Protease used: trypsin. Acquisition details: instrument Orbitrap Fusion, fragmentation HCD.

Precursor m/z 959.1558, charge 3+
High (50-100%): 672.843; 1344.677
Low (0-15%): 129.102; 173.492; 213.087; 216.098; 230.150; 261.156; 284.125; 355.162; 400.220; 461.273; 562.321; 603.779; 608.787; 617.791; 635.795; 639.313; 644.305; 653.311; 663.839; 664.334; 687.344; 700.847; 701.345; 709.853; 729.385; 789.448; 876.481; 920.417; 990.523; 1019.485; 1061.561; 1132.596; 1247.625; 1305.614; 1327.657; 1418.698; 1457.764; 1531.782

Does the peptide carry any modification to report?
Yes, report oxidation on M8.

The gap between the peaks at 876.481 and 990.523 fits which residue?
The gap amounts to 114.042; the matching residue is asparagine (N) at residue mass 114.043.

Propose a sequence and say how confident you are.
TKNGDSGM[+15.9949]LVNTALLPDAANSNITSIGGK [0.99]

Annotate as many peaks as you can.
m/z 129.102: y1-18
m/z 213.087: internal PD
m/z 216.098: internal NT
m/z 230.150: b2
m/z 261.156: y3
m/z 284.125: internal PDA
m/z 355.162: internal PDAA
m/z 400.220: internal NTAL
m/z 461.273: y5
m/z 562.321: y6
m/z 608.787: b12-18^2+
m/z 617.791: b12^2+
m/z 644.305: b13-18^2+
m/z 653.311: b13^2+
m/z 663.839: y14-18^2+
m/z 664.334: y14-17^2+
m/z 672.843: y14^2+
m/z 700.847: b14-18^2+
m/z 701.345: b14-17^2+
m/z 709.853: b14^2+
m/z 729.385: y15^2+
m/z 789.448: y8
m/z 876.481: y9
m/z 920.417: b9
m/z 990.523: y10
m/z 1019.485: b10
m/z 1061.561: y11
m/z 1132.596: y12
m/z 1247.625: y13
m/z 1305.614: b13
m/z 1327.657: y14-17
m/z 1344.677: y14
m/z 1418.698: b14
m/z 1457.764: y15
m/z 1531.782: b15

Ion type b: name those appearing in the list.
b2, b9, b10, b12, b13, b14 and b15.

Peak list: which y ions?
y3, y5, y6, y8, y9, y10, y11, y12, y13, y14 and y15.